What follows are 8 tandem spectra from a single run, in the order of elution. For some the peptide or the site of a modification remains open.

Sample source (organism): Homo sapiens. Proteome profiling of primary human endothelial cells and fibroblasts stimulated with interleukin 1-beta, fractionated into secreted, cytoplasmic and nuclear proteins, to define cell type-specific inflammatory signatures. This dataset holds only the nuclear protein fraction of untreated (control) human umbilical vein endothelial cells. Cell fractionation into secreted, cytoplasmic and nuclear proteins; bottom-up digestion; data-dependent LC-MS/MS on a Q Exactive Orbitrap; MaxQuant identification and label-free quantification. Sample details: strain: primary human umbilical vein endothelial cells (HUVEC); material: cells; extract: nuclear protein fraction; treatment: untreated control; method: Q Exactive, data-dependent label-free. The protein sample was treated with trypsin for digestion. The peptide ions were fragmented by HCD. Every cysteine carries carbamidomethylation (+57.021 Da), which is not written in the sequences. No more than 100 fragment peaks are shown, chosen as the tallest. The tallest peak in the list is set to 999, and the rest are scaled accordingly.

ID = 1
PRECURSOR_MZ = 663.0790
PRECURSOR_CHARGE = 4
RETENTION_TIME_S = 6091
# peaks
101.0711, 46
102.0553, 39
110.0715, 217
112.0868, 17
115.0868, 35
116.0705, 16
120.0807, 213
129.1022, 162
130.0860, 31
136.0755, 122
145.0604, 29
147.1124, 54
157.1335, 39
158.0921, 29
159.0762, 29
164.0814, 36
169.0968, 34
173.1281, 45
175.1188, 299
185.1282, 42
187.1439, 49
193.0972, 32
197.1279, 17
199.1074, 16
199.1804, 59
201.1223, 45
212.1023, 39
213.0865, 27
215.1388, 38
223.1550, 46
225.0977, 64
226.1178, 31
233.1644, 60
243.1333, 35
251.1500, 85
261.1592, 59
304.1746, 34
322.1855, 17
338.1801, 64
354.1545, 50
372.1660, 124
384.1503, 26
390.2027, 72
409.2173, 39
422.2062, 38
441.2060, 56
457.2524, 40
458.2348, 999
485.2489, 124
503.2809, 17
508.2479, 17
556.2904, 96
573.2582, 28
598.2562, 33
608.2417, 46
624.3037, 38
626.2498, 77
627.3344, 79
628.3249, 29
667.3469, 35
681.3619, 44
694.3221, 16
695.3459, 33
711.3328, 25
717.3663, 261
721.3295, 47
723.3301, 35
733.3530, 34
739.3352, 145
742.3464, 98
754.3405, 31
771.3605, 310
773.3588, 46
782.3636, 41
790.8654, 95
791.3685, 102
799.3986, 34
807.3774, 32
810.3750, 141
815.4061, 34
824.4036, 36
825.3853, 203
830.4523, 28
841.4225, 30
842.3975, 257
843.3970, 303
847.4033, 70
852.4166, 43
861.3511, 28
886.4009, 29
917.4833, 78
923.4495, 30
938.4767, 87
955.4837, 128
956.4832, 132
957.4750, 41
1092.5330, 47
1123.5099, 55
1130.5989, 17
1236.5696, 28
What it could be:
1. FSHLAADTIIN(deam)GGATSHLAPTDPADR (prob. 99%)
Molecular formula: C114H177N33O40; Theoretical neutral mass: 2648.2831 Da; Source protein: Huntingtin-interacting protein 1-related protein (HIP1R, O75146); Position in protein: 695-720
Peak identities: 458.2348 is y4, 771.3605 is y7, 843.3970 is b8, 175.1188 is y1, 842.3975 is y8, 110.0715 is immonium H, 120.0807 is immonium F, 825.3853 is b8-H2O, 956.4832 is b9, 955.4837 is y9, 485.2489 is b4, 372.1660 is b3, 791.3685 is y16++ isotope, 742.3464 is b7, 556.2904 is b5, 790.8654 is y16++, 938.4767 is b9-H2O, 251.1500 is internal HL, 847.4033 is y17++, 225.0977 is internal SH, 338.1801 is internal SHL, 441.2060 is y4-NH3, 354.1545 is b3-H2O, 187.1439 is internal TI-CO, 1092.5330 is y10, 223.1550 is internal HL-CO, 185.1282 is internal LA, 782.3636 is y16-NH3++, 457.2524 is a4, 409.2173 is internal SHLA, 157.1335 is internal LA-CO, 215.1388 is internal TI, 422.2062 is b8++, 169.0968 is internal AP, 733.3530 is y15++, 815.4061 is a8, 754.3405 is y7-NH3, 158.0921 is y1-NH3, 573.2582 is y5, 213.0865 is internal DP, 322.1855 is internal HLA, 197.1279 is internal TI-H2O, 112.0868 is immonium R-NH3, 199.1074 is internal PT

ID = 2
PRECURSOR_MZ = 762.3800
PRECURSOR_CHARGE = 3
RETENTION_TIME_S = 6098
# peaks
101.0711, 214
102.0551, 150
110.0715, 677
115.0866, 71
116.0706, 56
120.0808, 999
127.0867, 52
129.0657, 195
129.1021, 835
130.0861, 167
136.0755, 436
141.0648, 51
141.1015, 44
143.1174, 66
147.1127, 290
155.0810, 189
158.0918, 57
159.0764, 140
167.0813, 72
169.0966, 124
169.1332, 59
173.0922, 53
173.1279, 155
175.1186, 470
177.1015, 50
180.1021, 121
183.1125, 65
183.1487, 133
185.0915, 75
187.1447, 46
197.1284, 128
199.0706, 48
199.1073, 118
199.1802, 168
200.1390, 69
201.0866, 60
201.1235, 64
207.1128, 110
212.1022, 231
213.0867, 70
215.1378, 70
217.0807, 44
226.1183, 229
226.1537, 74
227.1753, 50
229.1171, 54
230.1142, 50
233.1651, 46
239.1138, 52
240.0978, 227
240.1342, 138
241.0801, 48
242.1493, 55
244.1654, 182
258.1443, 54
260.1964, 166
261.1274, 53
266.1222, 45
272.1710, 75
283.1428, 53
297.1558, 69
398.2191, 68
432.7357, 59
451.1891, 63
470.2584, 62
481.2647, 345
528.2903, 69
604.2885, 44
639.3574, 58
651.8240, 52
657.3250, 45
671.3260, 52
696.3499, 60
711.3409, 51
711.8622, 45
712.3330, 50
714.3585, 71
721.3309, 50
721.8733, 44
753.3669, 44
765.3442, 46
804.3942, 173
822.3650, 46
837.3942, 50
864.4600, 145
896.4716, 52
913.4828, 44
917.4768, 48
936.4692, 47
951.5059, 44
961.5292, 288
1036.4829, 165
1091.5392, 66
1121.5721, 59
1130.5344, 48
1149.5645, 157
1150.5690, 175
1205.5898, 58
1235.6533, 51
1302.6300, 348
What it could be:
1. Q(deam)QQTVFIHPNSSLFEQQPR (prob. 40%)
2. QQ(deam)QTVFIHPNSSLFEQQPR (prob. 25%)
3. QQQ(deam)TVFIHPNSSLFEQQPR (prob. 20%)
4. QQQTVFIHPNSSLFEQQPR selected as M+1 (prob. 10%)
Source protein: Pre-mRNA-splicing factor ATP-dependent RNA helicase DHX16 (DHX16, O60231); Position in protein: 964-982
Peak identities, taking the likeliest candidate: 120.0808 is immonium F, 110.0715 is immonium H, 175.1186 is y1, 1302.6300 is y11, 240.0978 is b2-H2O, 101.0711 is immonium Q, 804.3942 is y6, 102.0551 is a1, 272.1710 is y2, 528.2903 is y4, 398.2191 is internal FIH, 1091.5392 is y9, 1205.5898 is y10, 158.0918 is y1-NH3, 651.8240 is y11++, 711.3409 is y12-H2O++, 230.1142 is a2, 241.0801 is b2-NH3, 917.4768 is y7, 657.3250 is y5

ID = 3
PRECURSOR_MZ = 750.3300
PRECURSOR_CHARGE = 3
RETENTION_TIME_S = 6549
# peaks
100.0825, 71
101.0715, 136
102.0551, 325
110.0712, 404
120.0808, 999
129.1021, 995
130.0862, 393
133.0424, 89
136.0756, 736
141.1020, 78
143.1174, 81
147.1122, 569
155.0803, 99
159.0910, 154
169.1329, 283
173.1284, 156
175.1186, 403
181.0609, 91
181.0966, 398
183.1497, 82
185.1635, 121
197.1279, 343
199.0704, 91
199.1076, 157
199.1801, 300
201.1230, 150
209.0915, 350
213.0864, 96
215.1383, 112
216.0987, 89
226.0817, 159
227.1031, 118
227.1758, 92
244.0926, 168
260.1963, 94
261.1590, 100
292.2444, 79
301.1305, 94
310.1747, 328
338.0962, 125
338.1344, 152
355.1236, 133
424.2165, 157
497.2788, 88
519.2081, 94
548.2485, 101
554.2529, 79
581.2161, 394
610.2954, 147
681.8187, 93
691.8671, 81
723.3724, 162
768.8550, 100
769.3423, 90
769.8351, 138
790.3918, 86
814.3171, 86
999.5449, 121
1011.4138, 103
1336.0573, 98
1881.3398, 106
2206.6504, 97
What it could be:
1. EPEN(deam)EISSDCNHLLWNYK (prob. 60%)
2. EPENEISSDCN(deam)HLLWNYK (prob. 25%)
Source protein: Golgi apparatus protein 1 (GLG1, Q92896); Position in protein: 146-163
Peak identities, taking the likeliest candidate: 129.1021 is y1-H2O, 136.0756 is immonium Y, 147.1122 is y1, 110.0712 is immonium H, 130.0862 is y1-NH3, 209.0915 is b2-H2O, 310.1747 is y2, 102.0551 is a1, 723.3724 is y5, 424.2165 is y3, 199.1076 is a2, 159.0910 is immonium W, 338.1344 is b3-H2O, 610.2954 is y4, 227.1031 is b2, 768.8550 is y12++, 681.8187 is y10++, 133.0424 is immonium C(cam)

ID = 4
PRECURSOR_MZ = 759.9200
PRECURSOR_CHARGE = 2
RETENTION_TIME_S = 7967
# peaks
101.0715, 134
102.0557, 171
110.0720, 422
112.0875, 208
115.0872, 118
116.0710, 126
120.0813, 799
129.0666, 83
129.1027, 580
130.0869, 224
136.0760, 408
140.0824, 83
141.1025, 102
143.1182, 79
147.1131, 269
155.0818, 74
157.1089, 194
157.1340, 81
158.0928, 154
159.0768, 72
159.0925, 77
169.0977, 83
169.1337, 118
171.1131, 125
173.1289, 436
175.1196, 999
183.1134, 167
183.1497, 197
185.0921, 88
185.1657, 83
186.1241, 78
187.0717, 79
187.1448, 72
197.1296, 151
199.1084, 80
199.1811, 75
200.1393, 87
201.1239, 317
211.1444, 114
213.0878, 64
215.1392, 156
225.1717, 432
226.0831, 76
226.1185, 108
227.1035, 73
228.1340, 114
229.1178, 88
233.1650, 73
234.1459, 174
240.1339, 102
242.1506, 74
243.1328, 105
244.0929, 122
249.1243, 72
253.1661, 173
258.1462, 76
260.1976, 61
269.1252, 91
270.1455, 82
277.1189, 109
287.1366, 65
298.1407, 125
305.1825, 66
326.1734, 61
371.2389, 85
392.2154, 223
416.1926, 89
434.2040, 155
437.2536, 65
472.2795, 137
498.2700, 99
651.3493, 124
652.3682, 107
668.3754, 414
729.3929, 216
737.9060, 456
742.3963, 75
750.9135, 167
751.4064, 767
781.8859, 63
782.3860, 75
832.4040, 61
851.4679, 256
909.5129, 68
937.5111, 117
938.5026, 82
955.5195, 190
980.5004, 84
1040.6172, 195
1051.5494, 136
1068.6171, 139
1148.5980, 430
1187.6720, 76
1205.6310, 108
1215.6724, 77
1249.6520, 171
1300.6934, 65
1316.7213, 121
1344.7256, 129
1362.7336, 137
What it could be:
1. RITPAEISSLFER (prob. 99%)
Molecular formula: C67H111N19O21; Theoretical neutral mass: 1517.8202 Da; Source protein: SH3 and multiple ankyrin repeat domains protein 3 (SHANK3, Q9BYB0); Position in protein: 823-835
Peak identities: 175.1196 is y1, 120.0813 is immonium F, 751.4064 is parent-NH3++, 1148.5980 is y10, 668.3754 is b6, 851.4679 is y7, 112.0875 is immonium R-NH3, 1040.6172 is a10, 157.1089 is y1-H2O, 955.5195 is b9, 253.1661 is b2-NH3, 102.0557 is immonium E, 1249.6520 is y11, 750.9135 is parent-H2O++, 434.2040 is y3-NH3, 158.0928 is y1-NH3, 1068.6171 is b10, 1362.7336 is y12, 1051.5494 is y9, 1344.7256 is b12, 298.1407 is internal PAE, 651.3493 is y5, 1316.7213 is a12, 937.5111 is b9-H2O, 371.2389 is b3, 980.5004 is y8, 270.1455 is internal TPA, 938.5026 is b9-NH3, 1215.6724 is b11, 287.1366 is y2-NH3, 326.1734 is b6-NH3++

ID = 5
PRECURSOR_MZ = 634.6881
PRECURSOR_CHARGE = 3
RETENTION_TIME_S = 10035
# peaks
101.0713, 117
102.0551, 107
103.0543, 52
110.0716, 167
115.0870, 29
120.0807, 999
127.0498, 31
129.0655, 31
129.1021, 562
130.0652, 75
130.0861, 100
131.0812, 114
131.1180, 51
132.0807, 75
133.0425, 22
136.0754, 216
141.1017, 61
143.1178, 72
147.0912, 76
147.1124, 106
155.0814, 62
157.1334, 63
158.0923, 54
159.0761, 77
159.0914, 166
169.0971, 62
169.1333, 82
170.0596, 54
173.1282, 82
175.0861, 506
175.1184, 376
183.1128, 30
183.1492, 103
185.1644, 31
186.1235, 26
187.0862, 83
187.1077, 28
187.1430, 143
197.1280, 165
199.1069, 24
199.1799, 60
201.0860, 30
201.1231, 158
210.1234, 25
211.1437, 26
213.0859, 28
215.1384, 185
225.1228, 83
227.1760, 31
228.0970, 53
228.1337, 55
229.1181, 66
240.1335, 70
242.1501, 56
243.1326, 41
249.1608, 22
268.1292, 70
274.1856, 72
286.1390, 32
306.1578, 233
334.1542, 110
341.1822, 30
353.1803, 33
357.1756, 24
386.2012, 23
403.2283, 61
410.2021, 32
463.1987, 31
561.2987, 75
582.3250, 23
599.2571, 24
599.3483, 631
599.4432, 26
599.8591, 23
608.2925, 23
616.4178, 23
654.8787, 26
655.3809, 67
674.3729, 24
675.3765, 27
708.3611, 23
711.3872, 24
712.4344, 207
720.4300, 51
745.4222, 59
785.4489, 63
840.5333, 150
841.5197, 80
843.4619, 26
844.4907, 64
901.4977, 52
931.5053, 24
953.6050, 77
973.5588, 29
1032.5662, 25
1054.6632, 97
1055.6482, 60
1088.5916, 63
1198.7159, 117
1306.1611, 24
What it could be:
1. FWELQGSTLKIPVVER (prob. 98%)
Molecular formula: C89H140N22O24; Theoretical neutral mass: 1901.0411 Da; Source protein: Lysine-specific demethylase 5A (KDM5A, P29375); Position in protein: 97-112
Peak identities: 120.0807 is immonium F, 599.3483 is y5, 175.1184 is y1, 306.1578 is a2, 712.4344 is y6, 159.0914 is immonium W, 840.5333 is y7, 1198.7159 is y11, 101.0713 is immonium Q, 334.1542 is b2, 102.0551 is immonium E, 1054.6632 is y9, 953.6050 is y8, 655.3809 is y12-NH3++, 403.2283 is y3, 158.0923 is y1-NH3, 720.4300 is y13++, 463.1987 is b3, 654.8787 is y12-H2O++, 582.3250 is y5-NH3, 386.2012 is y3-NH3, 599.8591 is y11++

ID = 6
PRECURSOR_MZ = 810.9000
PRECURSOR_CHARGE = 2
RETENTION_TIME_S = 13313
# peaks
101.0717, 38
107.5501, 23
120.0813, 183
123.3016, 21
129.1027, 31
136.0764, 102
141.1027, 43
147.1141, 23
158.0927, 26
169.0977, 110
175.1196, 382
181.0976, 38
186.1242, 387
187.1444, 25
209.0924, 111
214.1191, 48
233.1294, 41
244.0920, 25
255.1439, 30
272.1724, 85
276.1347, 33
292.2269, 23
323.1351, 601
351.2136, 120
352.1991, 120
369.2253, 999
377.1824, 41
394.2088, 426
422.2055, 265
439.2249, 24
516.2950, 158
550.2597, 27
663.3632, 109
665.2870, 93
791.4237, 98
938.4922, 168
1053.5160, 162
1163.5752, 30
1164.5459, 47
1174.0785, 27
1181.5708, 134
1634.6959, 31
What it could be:
1. QPNVQDFQFFPPR selected as M+1 (prob. 85%)
Molecular formula: C76H106N20O20; Theoretical neutral mass: 1618.7892 Da
Peak identities: 369.2253 is y3, 323.1351 is b3-NH3, 186.1242 is internal NV-CO, 175.1196 is y1, 422.2055 is b4-NH3, 120.0813 is immonium F, 938.4922 is y7, 1053.5160 is y8, 516.2950 is y4, 1181.5708 is y9, 351.2136 is y3-H2O, 352.1991 is y3-NH3, 209.0924 is b2-NH3, 663.3632 is y5, 791.4237 is y6, 665.2870 is b6-NH3, 272.1724 is y2, 214.1191 is internal NV, 1164.5459 is y9-NH3, 101.0717 is a1, 276.1347 is internal FQ, 1163.5752 is y9-H2O, 255.1439 is y2-NH3, 550.2597 is b5-NH3, 158.0927 is y1-NH3, 244.0920 is internal QD

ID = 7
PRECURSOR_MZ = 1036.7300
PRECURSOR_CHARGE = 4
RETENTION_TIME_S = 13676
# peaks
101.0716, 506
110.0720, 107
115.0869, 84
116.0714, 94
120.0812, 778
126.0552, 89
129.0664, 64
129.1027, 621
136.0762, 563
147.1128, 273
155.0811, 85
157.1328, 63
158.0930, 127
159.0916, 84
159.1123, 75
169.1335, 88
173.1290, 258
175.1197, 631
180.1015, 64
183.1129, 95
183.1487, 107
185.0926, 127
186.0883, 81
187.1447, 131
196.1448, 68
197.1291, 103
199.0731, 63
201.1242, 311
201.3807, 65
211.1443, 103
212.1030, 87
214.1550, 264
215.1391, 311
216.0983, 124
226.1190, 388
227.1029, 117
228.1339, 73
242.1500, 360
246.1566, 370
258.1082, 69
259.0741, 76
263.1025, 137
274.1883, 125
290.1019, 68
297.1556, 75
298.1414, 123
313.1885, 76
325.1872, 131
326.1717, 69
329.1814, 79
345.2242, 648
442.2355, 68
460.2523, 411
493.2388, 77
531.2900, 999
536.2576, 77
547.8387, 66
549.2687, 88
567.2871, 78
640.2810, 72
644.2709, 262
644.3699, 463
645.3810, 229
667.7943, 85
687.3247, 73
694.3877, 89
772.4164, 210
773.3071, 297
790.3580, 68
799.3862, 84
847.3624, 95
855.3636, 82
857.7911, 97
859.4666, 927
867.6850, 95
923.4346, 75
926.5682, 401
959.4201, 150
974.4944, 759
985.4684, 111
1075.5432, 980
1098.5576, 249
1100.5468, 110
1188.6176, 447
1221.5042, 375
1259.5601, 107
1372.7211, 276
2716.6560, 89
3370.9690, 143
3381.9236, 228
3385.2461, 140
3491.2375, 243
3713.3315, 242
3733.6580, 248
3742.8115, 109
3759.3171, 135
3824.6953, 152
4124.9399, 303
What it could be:
1. CTDKGVESVFDIM(ox)EMEDEERNALLQLTDSQIADVAR (prob. 45%)
2. CTDKGVESVFDIMEM(ox)EDEERNALLQLTDSQIADVAR (prob. 40%)
Source protein: U5 small nuclear ribonucleoprotein 200 kDa helicase (SNRNP200, O75643); Position in protein: 1974-2009
Peak identities, taking the likeliest candidate: 531.2900 is y5, 1075.5432 is y10, 859.4666 is y8, 120.0812 is immonium F, 974.4944 is y9, 345.2242 is y3, 175.1197 is y1, 101.0716 is immonium Q, 644.3699 is y6, 1188.6176 is y11, 460.2523 is y4, 1221.5042 is b11-NH3, 246.1566 is y2, 242.1500 is internal LQ, 215.1391 is internal LT, 773.3071 is b7-NH3, 214.1550 is internal LQ-CO, 644.2709 is b6-NH3, 959.4201 is b9-NH3, 263.1025 is internal FD, 187.1447 is internal LT-CO, 158.0930 is y1-NH3, 216.0983 is internal SQ, 197.1291 is internal LT-H2O, 667.7943 is b12-NH3++, 186.0883 is internal NA, 329.1814 is internal SQI, 313.1885 is internal QIA, 442.2355 is y4-H2O

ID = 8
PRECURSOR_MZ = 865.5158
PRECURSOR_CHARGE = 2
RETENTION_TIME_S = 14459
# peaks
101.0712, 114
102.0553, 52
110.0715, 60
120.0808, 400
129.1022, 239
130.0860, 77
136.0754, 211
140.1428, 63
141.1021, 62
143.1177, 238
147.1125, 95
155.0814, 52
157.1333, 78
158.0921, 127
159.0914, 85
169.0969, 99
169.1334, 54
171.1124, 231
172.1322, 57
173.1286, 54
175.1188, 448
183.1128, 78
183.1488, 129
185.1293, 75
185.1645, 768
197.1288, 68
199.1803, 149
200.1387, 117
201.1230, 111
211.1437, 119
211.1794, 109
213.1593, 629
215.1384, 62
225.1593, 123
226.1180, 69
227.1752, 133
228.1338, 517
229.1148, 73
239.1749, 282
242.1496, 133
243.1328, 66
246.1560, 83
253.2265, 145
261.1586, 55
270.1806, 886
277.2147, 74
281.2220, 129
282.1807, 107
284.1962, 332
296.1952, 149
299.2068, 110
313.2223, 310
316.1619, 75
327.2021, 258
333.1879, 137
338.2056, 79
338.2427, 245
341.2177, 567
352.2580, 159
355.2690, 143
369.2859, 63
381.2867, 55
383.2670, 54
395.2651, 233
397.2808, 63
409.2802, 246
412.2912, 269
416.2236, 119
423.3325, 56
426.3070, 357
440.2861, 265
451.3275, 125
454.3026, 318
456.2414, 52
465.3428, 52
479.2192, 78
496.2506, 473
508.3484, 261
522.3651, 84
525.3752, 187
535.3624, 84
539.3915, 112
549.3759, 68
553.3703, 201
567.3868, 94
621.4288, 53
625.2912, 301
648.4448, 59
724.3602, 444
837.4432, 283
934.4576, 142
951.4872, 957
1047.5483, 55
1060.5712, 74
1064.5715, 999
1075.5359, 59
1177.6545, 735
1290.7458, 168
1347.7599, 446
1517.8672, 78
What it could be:
1. VLGLGLLINLVEYSAR (prob. 99%)
Molecular formula: C80H136N20O22; Theoretical neutral mass: 1729.0138 Da; Source protein: Wings apart-like protein homolog (WAPL, Q7Z5K2); Position in protein: 982-997
Peak identities: 1064.5715 is y9, 951.4872 is y8, 270.1806 is b3, 185.1645 is a2, 1177.6545 is y10, 213.1593 is b2, 341.2177 is internal LIN, 228.1338 is internal IN, 496.2506 is y4, 175.1188 is y1, 1347.7599 is y12, 724.3602 is y6, 284.1962 is internal LGL, 454.3026 is internal LLIN, 625.2912 is y5, 837.4432 is y7, 412.2912 is a5, 440.2861 is b5, 327.2021 is internal NLV, 143.1177 is internal LG-CO, 171.1124 is internal LG, 136.0754 is immonium Y, 553.3703 is b6, 525.3752 is a6, 1290.7458 is y11, 199.1803 is internal LL-CO, 355.2690 is a4, 934.4576 is y8-NH3, 333.1879 is y3, 227.1752 is internal LL, 158.0921 is y1-NH3, 200.1387 is internal IN-CO, 535.3624 is b6-H2O, 246.1560 is y2, 479.2192 is y4-NH3, 1517.8672 is y14, 316.1619 is y3-NH3, 397.2808 is internal LGLL, 648.4448 is b7-H2O, 1047.5483 is y9-NH3, 383.2670 is b4, 102.0553 is immonium E, 456.2414 is internal NLVE